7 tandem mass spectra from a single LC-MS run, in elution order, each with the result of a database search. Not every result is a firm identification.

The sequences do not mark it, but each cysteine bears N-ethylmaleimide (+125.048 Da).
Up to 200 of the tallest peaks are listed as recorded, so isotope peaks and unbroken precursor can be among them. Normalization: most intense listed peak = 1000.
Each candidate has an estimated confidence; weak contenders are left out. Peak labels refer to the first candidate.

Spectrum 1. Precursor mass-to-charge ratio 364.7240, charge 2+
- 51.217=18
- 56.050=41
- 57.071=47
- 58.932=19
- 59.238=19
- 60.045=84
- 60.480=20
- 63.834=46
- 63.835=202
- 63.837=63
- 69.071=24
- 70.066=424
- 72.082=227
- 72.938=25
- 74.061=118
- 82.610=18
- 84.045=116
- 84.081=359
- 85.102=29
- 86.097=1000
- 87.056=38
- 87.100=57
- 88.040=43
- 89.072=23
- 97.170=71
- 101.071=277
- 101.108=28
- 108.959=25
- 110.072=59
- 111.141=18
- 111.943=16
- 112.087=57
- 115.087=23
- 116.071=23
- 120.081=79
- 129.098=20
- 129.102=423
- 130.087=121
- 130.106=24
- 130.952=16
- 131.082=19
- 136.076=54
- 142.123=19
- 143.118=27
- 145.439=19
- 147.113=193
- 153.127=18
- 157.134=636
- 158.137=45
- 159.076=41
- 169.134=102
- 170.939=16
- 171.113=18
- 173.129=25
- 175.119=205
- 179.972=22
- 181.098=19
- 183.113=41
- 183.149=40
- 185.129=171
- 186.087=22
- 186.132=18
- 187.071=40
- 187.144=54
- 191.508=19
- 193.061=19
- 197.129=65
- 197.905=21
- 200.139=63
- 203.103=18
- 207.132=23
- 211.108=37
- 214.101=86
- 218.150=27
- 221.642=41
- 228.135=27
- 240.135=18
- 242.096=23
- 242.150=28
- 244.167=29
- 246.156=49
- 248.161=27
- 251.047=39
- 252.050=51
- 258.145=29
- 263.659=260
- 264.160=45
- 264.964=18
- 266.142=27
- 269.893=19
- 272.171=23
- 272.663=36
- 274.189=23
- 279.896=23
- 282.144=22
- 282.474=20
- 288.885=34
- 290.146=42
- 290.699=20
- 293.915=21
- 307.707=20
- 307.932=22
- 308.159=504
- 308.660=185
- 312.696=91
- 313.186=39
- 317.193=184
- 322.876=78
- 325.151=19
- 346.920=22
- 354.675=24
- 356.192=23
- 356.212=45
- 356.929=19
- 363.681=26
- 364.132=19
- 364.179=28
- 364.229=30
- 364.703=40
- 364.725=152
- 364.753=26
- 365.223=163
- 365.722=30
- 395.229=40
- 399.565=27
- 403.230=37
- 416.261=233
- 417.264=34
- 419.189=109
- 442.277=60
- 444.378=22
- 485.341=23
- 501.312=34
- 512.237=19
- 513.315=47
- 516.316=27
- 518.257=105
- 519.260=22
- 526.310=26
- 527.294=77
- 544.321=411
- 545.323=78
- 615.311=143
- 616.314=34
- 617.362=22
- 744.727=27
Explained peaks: 175.12 = y1 +R; 246.16 = y2 +A; 317.19 = y3 +A; 416.26 = y4 +V; 544.32 = y5 +Q; 272.66 = y5(2+); 185.13 = b2 +AI; 313.19 = b3 +Q; 527.29 = y5-NH3; 395.23 = b4-NH3; 157.13 = a2; 356.21 = precursor-NH3(2+); 364.73 = precursor(2+); 242.15 = internal VAA; 72.08 = imm. V; 84.05 = imm. Q-NH3; 86.10 = imm. L/I; 101.07 = imm. Q; 112.09 = imm. R-NH3; 87.10 = imm. L/I 13C; 158.14 = a2 13C; 186.13 = b2 13C; 417.26 = y4 13C; 545.32 = y5 13C
Top candidate: AIQVAAR
Estimated confidence: likely, 65%
Could also be: -

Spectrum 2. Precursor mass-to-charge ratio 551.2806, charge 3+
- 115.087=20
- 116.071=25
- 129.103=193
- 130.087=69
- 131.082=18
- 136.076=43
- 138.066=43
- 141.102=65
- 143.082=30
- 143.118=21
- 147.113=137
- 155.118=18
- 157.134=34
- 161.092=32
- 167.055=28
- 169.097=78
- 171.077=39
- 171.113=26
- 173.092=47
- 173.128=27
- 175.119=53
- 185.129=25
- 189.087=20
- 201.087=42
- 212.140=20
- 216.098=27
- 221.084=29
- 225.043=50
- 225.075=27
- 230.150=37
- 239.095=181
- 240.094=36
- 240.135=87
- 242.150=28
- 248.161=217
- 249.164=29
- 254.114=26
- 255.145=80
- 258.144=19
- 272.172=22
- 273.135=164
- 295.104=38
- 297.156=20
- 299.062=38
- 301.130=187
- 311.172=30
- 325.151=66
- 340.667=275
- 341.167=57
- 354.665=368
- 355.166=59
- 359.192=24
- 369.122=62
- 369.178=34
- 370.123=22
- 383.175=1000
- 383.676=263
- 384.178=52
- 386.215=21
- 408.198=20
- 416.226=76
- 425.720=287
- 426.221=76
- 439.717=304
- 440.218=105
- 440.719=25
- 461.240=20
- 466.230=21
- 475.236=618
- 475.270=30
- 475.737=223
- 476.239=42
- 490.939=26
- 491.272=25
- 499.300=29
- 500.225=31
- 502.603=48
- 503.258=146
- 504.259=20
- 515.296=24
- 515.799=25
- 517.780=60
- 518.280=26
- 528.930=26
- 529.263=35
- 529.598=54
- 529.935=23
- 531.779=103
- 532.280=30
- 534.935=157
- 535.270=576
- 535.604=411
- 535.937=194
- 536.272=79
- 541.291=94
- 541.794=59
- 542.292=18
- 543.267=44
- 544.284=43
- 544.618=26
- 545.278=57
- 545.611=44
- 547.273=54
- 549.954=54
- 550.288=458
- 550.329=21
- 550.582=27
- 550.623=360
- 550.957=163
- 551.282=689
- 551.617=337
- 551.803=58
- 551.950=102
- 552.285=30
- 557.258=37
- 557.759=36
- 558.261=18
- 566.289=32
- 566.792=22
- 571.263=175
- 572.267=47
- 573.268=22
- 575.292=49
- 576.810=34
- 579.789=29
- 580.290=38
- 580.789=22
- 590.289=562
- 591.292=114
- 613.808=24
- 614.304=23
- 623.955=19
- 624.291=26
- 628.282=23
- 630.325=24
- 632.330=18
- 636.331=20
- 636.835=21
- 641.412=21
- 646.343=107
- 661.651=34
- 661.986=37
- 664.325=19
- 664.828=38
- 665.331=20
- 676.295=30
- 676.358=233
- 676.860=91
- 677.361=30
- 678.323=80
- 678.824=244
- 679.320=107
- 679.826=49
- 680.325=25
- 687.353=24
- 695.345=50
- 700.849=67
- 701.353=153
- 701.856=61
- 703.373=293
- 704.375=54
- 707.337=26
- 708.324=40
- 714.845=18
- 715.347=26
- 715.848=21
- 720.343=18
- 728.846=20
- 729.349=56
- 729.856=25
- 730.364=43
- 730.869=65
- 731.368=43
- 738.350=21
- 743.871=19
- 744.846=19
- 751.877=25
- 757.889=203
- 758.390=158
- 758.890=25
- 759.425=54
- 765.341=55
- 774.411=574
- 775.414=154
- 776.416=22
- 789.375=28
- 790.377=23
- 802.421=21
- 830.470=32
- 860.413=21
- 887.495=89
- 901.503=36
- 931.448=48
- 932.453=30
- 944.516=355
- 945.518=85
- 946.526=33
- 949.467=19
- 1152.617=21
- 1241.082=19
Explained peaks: nothing assigned
Top candidate: none found

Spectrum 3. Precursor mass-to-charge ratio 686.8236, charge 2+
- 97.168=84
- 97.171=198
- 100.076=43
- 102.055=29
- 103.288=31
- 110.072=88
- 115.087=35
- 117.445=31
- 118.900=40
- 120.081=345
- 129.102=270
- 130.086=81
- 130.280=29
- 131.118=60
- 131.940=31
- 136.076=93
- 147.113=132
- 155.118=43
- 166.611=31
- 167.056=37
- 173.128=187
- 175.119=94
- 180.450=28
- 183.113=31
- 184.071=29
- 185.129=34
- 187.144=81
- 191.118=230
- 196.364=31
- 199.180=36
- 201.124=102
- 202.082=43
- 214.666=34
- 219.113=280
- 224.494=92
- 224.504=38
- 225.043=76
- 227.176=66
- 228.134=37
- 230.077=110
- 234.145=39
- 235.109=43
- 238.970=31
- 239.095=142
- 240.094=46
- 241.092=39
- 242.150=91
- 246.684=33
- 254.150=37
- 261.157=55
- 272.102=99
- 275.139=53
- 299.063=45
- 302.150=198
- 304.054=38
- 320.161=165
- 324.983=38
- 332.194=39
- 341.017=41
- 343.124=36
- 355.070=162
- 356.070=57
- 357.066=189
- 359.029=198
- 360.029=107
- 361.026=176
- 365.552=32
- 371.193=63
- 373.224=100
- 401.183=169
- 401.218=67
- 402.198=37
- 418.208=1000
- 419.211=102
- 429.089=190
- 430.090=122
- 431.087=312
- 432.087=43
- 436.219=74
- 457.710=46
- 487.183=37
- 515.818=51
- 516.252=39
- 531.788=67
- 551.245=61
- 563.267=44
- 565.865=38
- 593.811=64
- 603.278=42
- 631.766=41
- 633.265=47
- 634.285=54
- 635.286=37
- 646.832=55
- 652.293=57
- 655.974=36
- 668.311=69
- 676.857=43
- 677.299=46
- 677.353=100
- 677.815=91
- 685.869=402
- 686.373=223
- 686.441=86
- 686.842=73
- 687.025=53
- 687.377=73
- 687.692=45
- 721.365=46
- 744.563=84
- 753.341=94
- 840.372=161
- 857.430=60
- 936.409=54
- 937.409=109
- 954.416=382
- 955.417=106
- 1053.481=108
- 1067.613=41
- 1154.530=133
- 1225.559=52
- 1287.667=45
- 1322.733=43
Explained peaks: nothing assigned
Top candidate: unassigned

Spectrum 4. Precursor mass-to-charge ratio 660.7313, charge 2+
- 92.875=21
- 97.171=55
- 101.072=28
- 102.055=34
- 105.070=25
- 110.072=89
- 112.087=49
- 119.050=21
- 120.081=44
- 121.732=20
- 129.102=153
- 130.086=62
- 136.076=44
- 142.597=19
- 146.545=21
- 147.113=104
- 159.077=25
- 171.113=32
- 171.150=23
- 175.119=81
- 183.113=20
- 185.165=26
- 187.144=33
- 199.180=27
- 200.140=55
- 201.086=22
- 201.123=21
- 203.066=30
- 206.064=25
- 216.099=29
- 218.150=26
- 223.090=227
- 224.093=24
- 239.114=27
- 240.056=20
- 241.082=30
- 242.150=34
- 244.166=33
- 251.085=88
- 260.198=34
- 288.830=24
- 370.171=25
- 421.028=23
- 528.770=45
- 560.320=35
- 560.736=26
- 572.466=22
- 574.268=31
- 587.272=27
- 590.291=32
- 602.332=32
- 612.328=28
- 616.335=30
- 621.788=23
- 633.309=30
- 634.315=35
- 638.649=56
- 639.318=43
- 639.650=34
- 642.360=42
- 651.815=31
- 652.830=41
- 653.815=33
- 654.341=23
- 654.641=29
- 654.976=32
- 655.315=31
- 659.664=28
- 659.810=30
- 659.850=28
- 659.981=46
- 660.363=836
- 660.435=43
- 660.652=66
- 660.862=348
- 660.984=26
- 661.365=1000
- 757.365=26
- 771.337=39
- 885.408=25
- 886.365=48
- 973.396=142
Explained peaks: nothing assigned
Top candidate: no reliable match

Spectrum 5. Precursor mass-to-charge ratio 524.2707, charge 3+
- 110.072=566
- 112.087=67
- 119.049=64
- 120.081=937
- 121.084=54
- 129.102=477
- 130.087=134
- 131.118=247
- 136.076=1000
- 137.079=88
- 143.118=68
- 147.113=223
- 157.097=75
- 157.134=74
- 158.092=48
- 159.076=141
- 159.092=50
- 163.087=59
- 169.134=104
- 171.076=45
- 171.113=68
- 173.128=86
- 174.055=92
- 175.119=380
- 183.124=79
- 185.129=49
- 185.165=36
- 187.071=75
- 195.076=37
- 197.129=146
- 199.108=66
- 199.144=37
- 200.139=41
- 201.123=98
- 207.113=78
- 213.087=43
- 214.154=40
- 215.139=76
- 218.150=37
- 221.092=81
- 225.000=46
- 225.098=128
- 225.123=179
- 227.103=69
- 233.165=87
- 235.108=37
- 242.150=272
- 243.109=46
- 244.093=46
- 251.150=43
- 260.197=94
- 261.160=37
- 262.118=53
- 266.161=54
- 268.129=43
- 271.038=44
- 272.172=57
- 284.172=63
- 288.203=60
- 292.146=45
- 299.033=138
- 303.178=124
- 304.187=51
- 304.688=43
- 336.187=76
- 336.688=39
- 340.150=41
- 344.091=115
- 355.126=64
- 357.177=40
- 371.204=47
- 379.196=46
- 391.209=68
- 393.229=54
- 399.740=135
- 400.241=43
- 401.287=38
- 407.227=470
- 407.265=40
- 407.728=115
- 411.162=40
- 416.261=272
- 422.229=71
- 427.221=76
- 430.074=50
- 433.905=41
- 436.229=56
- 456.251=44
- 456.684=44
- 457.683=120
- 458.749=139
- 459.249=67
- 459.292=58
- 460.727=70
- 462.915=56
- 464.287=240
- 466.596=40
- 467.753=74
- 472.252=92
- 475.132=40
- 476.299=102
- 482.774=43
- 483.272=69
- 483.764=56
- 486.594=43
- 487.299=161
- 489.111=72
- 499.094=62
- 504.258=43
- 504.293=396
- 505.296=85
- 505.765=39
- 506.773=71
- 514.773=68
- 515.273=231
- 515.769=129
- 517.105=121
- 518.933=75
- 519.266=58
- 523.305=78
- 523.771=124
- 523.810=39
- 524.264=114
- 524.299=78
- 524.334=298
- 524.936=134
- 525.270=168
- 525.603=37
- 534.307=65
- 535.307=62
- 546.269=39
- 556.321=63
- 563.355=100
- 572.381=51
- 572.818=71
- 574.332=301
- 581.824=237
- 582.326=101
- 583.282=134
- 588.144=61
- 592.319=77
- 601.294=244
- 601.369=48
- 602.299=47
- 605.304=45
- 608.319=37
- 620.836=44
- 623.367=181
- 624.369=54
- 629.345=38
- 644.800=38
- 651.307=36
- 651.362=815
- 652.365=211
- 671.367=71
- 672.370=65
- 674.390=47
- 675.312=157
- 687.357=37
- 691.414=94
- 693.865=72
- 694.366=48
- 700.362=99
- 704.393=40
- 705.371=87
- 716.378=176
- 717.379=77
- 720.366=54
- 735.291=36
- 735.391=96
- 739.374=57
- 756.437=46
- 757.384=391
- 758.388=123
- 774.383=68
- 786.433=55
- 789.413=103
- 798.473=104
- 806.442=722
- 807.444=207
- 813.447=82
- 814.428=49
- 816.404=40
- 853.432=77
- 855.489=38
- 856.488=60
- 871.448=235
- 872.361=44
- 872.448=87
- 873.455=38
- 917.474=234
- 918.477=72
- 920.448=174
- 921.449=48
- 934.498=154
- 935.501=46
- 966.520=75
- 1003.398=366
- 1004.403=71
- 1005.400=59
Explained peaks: nothing assigned
Top candidate: no confident match

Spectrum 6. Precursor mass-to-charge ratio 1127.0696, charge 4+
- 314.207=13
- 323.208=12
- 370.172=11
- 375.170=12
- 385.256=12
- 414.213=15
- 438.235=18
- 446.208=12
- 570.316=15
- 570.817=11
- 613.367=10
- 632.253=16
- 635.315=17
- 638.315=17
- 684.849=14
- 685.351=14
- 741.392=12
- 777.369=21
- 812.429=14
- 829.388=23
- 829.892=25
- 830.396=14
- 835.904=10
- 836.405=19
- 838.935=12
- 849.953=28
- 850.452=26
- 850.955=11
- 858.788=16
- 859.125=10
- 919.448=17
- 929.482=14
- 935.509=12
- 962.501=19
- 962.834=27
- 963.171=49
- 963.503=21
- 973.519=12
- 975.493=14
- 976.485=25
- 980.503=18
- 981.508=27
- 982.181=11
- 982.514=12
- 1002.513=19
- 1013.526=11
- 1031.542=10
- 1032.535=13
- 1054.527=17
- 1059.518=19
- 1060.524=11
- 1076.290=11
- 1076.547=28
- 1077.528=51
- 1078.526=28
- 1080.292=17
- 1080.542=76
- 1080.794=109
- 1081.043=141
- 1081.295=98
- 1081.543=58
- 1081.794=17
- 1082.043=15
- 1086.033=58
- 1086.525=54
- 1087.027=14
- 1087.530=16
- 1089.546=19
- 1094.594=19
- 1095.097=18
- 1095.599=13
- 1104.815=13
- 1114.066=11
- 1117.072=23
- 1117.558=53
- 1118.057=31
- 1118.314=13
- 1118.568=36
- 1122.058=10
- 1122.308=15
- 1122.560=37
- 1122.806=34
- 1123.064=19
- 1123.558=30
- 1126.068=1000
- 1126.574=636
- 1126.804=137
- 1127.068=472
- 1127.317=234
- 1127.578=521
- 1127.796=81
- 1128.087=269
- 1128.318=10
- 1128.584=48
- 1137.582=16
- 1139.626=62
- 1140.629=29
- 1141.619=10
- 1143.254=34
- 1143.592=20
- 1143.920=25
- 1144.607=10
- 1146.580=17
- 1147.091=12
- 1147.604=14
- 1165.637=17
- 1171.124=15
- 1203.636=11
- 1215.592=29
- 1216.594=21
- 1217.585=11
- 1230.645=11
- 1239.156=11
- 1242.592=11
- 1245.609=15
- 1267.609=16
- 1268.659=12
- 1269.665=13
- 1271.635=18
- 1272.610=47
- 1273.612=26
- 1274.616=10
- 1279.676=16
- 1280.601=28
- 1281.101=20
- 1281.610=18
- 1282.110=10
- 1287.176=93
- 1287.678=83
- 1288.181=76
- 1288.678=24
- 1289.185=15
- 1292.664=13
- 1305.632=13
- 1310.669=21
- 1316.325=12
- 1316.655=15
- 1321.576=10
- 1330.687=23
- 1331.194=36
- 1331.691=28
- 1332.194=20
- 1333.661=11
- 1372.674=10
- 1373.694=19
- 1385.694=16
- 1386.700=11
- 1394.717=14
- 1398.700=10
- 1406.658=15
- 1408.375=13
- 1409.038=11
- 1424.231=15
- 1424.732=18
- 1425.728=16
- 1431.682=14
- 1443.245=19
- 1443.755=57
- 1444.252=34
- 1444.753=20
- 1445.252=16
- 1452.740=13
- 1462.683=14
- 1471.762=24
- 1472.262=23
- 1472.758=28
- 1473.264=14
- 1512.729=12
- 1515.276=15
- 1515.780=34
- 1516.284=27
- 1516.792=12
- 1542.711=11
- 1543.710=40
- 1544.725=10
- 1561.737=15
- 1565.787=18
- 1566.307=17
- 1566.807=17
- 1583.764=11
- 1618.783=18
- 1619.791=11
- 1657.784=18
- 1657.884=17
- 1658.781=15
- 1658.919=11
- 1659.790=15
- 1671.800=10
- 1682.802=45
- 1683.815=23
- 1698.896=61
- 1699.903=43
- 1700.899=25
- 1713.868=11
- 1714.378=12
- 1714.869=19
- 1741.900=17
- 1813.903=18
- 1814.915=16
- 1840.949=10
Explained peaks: nothing assigned
Top candidate: no peptide assigned

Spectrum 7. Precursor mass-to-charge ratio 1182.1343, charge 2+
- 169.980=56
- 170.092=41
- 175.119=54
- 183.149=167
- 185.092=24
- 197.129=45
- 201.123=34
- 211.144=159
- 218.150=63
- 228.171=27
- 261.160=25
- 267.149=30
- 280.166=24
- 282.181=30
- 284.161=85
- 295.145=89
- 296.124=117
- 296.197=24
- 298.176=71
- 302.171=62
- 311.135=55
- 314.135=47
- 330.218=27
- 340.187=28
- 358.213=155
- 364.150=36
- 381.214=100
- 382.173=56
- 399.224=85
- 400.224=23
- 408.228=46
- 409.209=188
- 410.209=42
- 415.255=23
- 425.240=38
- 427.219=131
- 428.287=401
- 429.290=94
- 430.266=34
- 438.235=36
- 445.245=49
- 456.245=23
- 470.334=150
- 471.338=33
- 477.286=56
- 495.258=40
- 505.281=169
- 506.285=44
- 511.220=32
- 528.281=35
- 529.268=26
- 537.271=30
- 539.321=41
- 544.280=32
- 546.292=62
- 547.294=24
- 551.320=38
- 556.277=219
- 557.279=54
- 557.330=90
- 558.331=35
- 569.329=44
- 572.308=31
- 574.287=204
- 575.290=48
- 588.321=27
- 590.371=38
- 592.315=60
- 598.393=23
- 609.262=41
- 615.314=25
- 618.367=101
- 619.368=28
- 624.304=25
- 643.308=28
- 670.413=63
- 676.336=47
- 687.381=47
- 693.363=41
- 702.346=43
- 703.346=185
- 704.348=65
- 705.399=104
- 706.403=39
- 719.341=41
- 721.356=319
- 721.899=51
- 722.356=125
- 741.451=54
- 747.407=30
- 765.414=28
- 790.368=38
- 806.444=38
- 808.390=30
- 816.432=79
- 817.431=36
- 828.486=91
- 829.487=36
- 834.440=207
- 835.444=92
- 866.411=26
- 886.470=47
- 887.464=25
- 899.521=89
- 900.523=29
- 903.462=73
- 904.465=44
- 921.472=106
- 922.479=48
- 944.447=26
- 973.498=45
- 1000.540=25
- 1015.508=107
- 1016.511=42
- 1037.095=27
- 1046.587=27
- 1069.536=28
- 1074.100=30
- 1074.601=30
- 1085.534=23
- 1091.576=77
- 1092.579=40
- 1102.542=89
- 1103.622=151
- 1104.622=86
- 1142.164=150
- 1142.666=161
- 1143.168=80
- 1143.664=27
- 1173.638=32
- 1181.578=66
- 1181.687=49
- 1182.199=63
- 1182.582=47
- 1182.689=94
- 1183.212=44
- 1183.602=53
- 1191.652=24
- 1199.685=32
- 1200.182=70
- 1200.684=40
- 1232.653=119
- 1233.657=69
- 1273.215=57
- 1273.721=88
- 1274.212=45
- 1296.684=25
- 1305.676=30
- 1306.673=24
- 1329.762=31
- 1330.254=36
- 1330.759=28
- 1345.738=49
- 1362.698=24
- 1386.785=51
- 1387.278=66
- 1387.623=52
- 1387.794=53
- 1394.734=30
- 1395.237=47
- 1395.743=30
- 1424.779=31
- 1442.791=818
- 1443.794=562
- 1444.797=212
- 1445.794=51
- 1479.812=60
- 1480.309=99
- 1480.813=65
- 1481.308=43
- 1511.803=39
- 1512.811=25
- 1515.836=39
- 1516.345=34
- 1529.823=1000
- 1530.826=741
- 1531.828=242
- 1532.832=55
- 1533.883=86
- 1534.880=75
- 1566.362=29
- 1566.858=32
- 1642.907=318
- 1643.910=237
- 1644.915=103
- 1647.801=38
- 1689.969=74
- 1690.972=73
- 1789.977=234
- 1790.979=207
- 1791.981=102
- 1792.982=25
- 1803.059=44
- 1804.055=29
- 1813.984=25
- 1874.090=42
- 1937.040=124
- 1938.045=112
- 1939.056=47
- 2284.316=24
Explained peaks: nothing assigned
Top candidate: unassigned
A peptide near this m/z would explain some peaks: QSPIFFISPIEGFASALEPLAK/2 at m/z 1181.64, with 218.15 = y2; 428.29 = y4; 557.33 = y5; 670.41 = y6; 741.45 = y7; 828.49 = y8; 899.52 = y9; 1046.59 = y10; 1232.65 = y12; 1345.74 = y13; 1442.79 = y14; 1529.82 = y15; 1642.91 = y16; 1789.98 = y17; 1937.04 = y18

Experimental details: The biological source of the sample is Drosophila melanogaster. Experimental condition: strain: S2R+; material: cells; genotype: control knockdown (lacZ dsRNA). Proteins were cut into peptides with trypsin. The spectra come from Q Exactive Plus, and fragmentation was by HCD.